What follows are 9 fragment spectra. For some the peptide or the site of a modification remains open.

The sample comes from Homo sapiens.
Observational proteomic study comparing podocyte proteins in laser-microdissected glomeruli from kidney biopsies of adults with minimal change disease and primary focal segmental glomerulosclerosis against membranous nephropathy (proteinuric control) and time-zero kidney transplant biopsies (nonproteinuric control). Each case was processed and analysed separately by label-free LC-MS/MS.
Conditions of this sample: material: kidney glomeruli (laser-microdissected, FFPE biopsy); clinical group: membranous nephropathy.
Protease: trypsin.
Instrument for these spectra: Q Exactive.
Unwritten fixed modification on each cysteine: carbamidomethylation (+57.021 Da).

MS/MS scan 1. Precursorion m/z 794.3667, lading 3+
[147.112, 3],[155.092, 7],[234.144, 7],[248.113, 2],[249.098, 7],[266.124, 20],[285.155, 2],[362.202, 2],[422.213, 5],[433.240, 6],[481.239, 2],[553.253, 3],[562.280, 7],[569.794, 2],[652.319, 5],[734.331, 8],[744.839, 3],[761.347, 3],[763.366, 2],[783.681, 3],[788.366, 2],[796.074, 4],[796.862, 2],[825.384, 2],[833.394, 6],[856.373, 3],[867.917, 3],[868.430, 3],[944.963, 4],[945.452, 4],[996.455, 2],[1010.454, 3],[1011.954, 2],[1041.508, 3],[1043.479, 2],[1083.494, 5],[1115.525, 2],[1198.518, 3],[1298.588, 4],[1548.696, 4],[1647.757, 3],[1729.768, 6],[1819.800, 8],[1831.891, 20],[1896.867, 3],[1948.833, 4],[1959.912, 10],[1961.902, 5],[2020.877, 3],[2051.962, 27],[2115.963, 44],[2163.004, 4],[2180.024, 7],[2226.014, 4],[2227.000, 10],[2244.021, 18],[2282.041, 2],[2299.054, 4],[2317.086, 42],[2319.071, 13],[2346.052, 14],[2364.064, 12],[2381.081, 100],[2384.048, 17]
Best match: HQGVMVGM[+15.9949]GQK[+14.0157]DSYVGDEAQSK
Assignment confidence: 85%
Fragment annotation:
m/z 147.112: y1
m/z 234.144: y2
m/z 248.113: b2-H2O
m/z 249.098: b2-NH3
m/z 266.124: b2
m/z 285.155: internal QGV
m/z 362.202: y3
m/z 422.213: b4
m/z 433.240: y4
m/z 553.253: b5
m/z 562.280: y5
m/z 652.319: b6
m/z 734.331: y7
m/z 763.366: y14^2
m/z 788.366: p-H2O^3
m/z 833.394: y8
m/z 856.373: b8
m/z 996.455: y9
m/z 1010.454: b19^2
m/z 1083.494: y10
m/z 1198.518: y11
m/z 1298.588: b12
m/z 1548.696: b14
m/z 1647.757: b15
m/z 1729.768: y16
m/z 1819.800: b17
m/z 1948.833: b18
m/z 2051.962: y20-CH4SO
m/z 2115.963: y20
m/z 2180.024: y21-CH4SO
m/z 2226.014: y21-H2O
m/z 2227.000: y21-NH3
m/z 2244.021: y21
m/z 2381.081: p

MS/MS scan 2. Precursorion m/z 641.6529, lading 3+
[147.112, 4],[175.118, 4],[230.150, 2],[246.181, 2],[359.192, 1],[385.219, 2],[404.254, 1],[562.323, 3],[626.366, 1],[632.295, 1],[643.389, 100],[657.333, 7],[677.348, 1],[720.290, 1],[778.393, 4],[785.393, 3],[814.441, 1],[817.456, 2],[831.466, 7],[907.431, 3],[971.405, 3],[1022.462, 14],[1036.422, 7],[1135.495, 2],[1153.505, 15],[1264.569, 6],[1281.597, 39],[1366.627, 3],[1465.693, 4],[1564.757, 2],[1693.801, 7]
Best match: TKEVVCTNCPTGTTGK[+14.0157]R
Assignment confidence: 25%
Fragment annotation:
m/z 175.118: y1
m/z 230.150: b2
m/z 359.192: b3
m/z 814.441: y8-NH3
m/z 831.466: y8
m/z 1366.627: y12
m/z 1465.693: y13
m/z 1564.757: y14
m/z 1693.801: y15

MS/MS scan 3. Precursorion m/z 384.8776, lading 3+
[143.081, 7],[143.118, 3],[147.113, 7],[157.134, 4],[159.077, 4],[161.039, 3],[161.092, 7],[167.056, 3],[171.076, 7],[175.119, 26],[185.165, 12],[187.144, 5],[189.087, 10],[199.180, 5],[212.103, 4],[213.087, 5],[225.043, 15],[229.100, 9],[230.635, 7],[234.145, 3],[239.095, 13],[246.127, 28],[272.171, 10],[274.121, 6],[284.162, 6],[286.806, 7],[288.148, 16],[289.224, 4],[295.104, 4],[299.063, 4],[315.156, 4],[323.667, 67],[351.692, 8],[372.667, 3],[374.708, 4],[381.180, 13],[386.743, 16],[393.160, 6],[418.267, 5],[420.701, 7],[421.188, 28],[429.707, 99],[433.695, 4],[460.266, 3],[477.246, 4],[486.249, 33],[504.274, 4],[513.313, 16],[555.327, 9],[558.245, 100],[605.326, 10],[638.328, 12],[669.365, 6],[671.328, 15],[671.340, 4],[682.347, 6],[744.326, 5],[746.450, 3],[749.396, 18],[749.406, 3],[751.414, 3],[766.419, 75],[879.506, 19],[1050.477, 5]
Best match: CIIPNHEK[+14.0157]K
Assignment confidence: 85%
Fragment annotation:
m/z 147.113: y1
m/z 246.127: a2
m/z 274.121: b2
m/z 289.224: y2
m/z 374.708: y6-H2O^2
m/z 418.267: y3
m/z 555.327: y4
m/z 669.365: y5
m/z 749.396: y6-NH3
m/z 766.419: y6
m/z 879.506: y7

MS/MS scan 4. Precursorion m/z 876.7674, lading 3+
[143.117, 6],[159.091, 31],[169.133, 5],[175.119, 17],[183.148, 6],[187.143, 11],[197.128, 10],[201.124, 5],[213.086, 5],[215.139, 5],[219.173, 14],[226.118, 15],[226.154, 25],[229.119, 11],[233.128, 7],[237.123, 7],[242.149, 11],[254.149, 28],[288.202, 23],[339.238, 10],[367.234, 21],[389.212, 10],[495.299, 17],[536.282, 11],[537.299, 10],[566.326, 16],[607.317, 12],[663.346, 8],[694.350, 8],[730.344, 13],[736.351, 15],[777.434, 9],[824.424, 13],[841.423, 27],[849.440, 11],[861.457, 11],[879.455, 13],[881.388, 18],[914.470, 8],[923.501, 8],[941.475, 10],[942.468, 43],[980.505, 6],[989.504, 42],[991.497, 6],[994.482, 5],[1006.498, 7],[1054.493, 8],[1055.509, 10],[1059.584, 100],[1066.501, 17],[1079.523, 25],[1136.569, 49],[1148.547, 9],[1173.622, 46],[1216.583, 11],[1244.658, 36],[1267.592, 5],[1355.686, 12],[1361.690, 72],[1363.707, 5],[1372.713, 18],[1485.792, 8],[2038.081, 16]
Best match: GHN[+0.9840]GWVTQIATTPQFPDMILSASR
Assignment confidence: 80%
Fragment annotation:
m/z 159.091: immonium W
m/z 175.119: y1
m/z 389.212: y7^2
m/z 777.434: y7
m/z 881.388: b8
m/z 980.505: y18-NH3^2
m/z 989.504: y9
m/z 994.482: b9
m/z 1136.569: y10
m/z 1148.547: b21^2
m/z 1267.592: b12
m/z 1361.690: y12

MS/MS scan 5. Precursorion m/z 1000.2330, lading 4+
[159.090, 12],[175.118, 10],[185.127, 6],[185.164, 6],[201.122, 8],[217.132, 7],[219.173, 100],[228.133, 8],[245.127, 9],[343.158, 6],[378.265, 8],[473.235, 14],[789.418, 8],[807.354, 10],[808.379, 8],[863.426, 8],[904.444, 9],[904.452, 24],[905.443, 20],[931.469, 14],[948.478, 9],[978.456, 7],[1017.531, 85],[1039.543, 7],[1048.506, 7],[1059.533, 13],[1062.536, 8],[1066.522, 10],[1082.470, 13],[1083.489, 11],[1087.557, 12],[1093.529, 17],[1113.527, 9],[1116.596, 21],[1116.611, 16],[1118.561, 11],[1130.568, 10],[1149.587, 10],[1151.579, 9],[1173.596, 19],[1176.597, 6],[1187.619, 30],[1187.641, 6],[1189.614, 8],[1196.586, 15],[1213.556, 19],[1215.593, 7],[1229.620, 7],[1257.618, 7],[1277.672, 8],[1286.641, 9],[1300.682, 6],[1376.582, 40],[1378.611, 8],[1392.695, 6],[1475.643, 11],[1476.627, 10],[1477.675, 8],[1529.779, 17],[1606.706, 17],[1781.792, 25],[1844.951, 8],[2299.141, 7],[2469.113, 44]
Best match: AAFNSGK[+14.0157]VDIVAINDPFIDLNYMVYMFQYDSTHGK
Assignment confidence: 35%
Fragment annotation:
m/z 343.158: internal IND
m/z 473.235: internal DPFI
m/z 789.418: b8
m/z 807.354: y7
m/z 904.452: b9
m/z 1017.531: b10
m/z 1082.470: y9
m/z 1116.611: b11
m/z 1187.619: b22-H2O^2
m/z 1187.641: b12
m/z 1196.586: b22^2
m/z 1376.582: y11
m/z 1475.643: y12
m/z 1529.779: b15
m/z 1606.706: y13
m/z 2469.113: y20

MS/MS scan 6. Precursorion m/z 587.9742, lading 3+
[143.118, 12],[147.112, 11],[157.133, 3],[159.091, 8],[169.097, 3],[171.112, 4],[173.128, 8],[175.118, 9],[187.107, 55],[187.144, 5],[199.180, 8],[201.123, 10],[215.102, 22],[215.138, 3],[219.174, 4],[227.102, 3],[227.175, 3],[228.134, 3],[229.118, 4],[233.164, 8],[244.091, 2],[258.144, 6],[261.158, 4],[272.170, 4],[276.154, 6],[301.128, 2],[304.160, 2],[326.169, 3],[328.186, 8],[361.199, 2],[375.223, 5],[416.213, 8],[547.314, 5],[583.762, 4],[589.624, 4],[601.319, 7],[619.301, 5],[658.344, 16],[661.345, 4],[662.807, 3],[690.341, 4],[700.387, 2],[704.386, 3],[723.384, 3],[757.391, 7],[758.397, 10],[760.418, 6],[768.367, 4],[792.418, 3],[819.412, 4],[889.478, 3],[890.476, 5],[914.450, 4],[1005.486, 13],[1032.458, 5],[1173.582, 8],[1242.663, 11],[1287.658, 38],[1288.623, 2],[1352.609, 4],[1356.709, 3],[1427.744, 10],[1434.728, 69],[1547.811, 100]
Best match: DVLFLK[+14.0157]DCVGPEVEK
Assignment confidence: 85%
Fragment annotation:
m/z 147.112: y1
m/z 187.107: a2
m/z 201.123: internal EV-CO
m/z 215.102: b2
m/z 227.102: internal PE
m/z 229.118: internal EV
m/z 233.164: internal LF-CO
m/z 258.144: y2-H2O
m/z 261.158: internal LF
m/z 276.154: y2
m/z 326.169: internal PEV
m/z 328.186: b3
m/z 375.223: y3
m/z 601.319: y5
m/z 658.344: y6
m/z 1032.458: y9
m/z 1287.658: y11
m/z 1434.728: y12
m/z 1547.811: y13

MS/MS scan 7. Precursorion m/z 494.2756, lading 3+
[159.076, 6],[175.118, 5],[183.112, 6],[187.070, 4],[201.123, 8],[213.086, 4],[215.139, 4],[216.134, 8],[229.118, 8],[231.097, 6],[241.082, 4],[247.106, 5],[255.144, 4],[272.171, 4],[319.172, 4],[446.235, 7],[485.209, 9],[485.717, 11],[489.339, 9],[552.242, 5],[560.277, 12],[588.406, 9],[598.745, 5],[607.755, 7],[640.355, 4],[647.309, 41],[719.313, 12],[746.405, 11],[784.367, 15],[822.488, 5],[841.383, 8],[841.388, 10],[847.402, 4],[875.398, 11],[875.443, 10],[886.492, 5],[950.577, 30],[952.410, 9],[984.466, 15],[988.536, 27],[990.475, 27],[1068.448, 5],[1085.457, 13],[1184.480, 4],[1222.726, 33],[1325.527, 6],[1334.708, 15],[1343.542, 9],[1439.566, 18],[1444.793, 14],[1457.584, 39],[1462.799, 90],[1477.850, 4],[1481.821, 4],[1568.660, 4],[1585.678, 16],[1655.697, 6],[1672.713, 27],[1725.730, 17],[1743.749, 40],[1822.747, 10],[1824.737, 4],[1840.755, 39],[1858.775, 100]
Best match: EESGKPGAHVTVK[+14.0157]K
Assignment confidence: 35%
Fragment annotation:
m/z 231.097: a2
m/z 241.082: b2-H2O
m/z 489.339: y4
m/z 588.406: y5
m/z 875.398: b9-H2O
m/z 950.577: y9
m/z 1222.726: y12
m/z 1334.708: b13

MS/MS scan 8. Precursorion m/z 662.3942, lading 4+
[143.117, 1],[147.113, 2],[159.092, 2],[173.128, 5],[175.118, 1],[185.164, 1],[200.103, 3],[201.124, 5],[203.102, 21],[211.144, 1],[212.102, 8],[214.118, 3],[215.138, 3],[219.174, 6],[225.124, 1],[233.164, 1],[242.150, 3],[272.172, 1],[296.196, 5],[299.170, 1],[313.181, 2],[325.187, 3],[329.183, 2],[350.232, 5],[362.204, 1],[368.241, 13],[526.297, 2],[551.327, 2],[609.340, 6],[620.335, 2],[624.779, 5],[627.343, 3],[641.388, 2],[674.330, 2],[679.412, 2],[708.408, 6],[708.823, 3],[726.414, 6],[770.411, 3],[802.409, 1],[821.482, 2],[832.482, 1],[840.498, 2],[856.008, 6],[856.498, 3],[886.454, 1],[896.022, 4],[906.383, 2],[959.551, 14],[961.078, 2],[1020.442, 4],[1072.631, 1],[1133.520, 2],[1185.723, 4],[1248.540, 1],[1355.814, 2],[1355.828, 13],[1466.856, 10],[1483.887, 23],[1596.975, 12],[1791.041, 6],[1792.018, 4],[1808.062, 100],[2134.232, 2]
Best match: VTIAQGGVLPNIQAVLLPK[+14.0157]KTESQK
Assignment confidence: 40%
Competing matches: VTIAQGGVLPNIQAVLLPKK[+14.0157]TESQK, probability 40%; VTIAQGGVLPNIQAVLLPKKTE[+14.0157]SQK, probability 10%
Fragment annotation for the leading candidate:
m/z 147.113: y1
m/z 173.128: a2
m/z 200.103: internal AQ
m/z 201.124: b2
m/z 211.144: internal LP
m/z 212.102: internal PN
m/z 214.118: internal GGV
m/z 215.138: internal TI
m/z 242.150: internal IQ
m/z 296.196: b3-H2O
m/z 299.170: internal QAV
m/z 325.187: internal LPN
m/z 362.204: y3
m/z 609.340: b7-H2O
m/z 627.343: b7
m/z 708.408: b8-H2O
m/z 726.414: b8
m/z 821.482: b9-H2O
m/z 856.008: y15^2
m/z 896.022: y16-NH3^2
m/z 959.551: y8
m/z 961.078: y17^2
m/z 1072.631: y9
m/z 1185.723: y10
m/z 1355.828: y12
m/z 1466.856: y13-NH3
m/z 1483.887: y13
m/z 1596.975: y14
m/z 1791.041: y16-NH3
m/z 1808.062: y16

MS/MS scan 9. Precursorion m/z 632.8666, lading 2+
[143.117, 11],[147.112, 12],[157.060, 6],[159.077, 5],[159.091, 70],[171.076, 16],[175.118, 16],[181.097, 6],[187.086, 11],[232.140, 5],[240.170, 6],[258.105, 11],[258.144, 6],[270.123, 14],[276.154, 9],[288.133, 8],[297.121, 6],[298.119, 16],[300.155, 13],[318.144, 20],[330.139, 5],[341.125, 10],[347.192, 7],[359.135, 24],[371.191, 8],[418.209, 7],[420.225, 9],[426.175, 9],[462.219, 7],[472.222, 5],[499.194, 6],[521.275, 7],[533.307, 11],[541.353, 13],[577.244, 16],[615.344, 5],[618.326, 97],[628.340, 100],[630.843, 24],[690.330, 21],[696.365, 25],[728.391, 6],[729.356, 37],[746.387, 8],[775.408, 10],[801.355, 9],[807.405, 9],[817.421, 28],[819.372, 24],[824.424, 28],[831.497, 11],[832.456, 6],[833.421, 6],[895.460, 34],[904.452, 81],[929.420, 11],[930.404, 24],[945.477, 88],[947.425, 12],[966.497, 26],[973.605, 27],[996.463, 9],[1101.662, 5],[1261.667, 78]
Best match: YQK[+14.0157]STELLIR
Assignment confidence: 35%
Fragment annotation:
m/z 175.118: y1
m/z 521.275: b4
m/z 831.497: y7
m/z 973.605: y8
m/z 1101.662: y9